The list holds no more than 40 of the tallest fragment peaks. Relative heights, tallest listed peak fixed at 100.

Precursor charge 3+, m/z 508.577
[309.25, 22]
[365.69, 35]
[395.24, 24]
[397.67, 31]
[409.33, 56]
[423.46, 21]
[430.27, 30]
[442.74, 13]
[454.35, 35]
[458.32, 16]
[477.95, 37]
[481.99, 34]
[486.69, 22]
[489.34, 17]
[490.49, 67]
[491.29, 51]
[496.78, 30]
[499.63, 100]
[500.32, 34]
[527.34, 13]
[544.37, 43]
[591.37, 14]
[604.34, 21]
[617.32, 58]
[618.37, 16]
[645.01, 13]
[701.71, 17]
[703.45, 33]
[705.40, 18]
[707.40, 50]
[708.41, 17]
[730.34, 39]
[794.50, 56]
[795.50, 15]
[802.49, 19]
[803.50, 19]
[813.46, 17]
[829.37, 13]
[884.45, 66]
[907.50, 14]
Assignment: NQM[Oxidation]VQISYNPDAK, high, 99%
Molecular formula: C64H102N18O23S; Explained intensity: 47%; From protein: Uncharacterized protein (BN1095_340104, A0A031WFX4); Organism: Clostridioides difficile
Matched peaks: 365.69 -> b6(2+), 397.67 -> y7(2+), 409.33 -> b7(2+), 430.27 -> y4, 454.35 -> y8(2+), 481.99 -> b8-H2O(2+), 489.34 -> b4, 527.34 -> y5-NH3, 544.37 -> y5, 617.32 -> b5, 618.37 -> b5 iso1, 645.01 -> b11-H2O(2+), 705.40 -> y12(2+), 707.40 -> y6, 708.41 -> y6 iso1, 730.34 -> b6, 794.50 -> y7, 795.50 -> y7 iso1, 907.50 -> y8

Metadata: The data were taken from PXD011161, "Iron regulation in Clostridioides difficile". organism=Clostridioides difficile 050-P50-2011. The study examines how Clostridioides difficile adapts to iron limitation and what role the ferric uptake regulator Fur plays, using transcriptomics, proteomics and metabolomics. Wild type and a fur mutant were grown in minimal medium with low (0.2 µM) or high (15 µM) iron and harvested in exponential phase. Sample conditions: material: cells (cytoplasmic proteome); genotype: wild type; treatment: high iron; dose: 15 µM iron; time: exponential growth phase; medium: Clostridium difficile minimal medium (CDMM). The sample was digested using trypsin. Spectra were acquired by CID fragmentation; the instrument was LTQ Orbitrap Elite. Fragment masses are of low resolution, good to about 0.5 m/z.